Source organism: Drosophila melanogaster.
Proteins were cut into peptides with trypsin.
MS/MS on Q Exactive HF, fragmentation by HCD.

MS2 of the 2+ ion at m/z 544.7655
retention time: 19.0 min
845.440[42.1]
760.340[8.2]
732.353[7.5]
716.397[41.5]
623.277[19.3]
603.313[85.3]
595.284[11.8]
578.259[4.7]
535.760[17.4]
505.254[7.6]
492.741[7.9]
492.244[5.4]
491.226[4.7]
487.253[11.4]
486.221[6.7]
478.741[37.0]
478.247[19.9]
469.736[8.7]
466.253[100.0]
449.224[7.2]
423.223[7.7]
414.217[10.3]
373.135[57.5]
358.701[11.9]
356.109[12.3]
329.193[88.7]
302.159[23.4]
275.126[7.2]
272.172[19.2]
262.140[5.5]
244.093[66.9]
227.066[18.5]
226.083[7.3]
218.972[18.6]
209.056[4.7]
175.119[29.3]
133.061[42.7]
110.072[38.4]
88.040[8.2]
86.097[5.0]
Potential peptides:
- DQELHHGPR: 99%
Calculated monoisotopic mass: 1087.5159 Da; Cleavages seen: 8 of 8; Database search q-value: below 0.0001; Residues the ladder does not order: none
Peak labels: {"175.119": "y1", "272.172": "y2", "329.193": "y3", "466.253": "y4", "603.313": "y5", "302.159": "y5++", "716.397": "y6", "358.701": "y6++", "845.440": "y7", "423.223": "y7++", "487.253": "y8++", "244.093": "b2", "373.135": "b3", "486.221": "b4", "623.277": "b5", "760.340": "b6", "449.224": "y4-NH3", "414.217": "y7-H2O++", "478.247": "y8-H2O++", "478.741": "y8-NH3++", "226.083": "b2-H2O", "227.066": "b2-NH3", "356.109": "b3-NH3", "88.040": "a1", "595.284": "a5", "535.760": "precursor-H2O++", "275.126": "HH internal", "86.097": "imm. L/I", "110.072": "imm. H"}